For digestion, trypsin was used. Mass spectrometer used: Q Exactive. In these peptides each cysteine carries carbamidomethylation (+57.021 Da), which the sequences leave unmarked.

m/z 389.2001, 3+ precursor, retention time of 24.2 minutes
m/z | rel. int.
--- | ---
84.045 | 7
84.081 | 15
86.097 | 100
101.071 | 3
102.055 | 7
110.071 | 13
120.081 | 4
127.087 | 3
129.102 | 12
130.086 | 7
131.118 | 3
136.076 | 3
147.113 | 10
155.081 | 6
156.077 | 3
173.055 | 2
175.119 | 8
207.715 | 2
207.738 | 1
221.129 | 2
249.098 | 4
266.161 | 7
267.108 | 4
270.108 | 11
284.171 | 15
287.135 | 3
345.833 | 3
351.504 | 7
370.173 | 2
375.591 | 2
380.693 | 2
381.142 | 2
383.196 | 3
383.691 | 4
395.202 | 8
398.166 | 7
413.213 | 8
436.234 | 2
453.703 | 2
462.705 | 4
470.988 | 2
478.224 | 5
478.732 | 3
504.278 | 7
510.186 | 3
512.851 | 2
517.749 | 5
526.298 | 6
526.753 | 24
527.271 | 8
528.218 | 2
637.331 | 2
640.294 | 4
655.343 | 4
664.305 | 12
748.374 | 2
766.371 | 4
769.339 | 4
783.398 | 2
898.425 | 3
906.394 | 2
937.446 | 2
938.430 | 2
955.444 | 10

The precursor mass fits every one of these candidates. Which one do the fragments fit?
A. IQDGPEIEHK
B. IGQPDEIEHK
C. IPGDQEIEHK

Chosen: C (IPGDQEIEHK). Matching b and y ions: 7 for A, 7 for B and 12 for C.

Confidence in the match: secure, 99%
What each peak is:
147.113,y1
284.171,y2
413.213,y3
526.298,y4
655.343,y5
783.398,y6
898.425,y7
955.444,y8
478.224,y8^2+
526.753,y9^2+
351.504,y9^3+
383.196,b4
640.294,b6
129.102,y1-H2O
130.086,y1-NH3
266.161,y2-H2O
395.202,y3-H2O
637.331,y5-H2O
766.371,y6-NH3
383.691,y6-NH3^2+
517.749,y9-H2O^2+
127.087,int. PG-CO
155.081,int. PG
173.055,int. GD
249.098,int. EH-H2O
267.108,int. EH
270.108,int. PGD
398.166,int. PGDQ
84.045,imm(E-H2O)
84.081,imm(K-NH3)
86.097,imm(L/I)
101.071,imm(Q)
102.055,imm(E)
110.071,imm(H)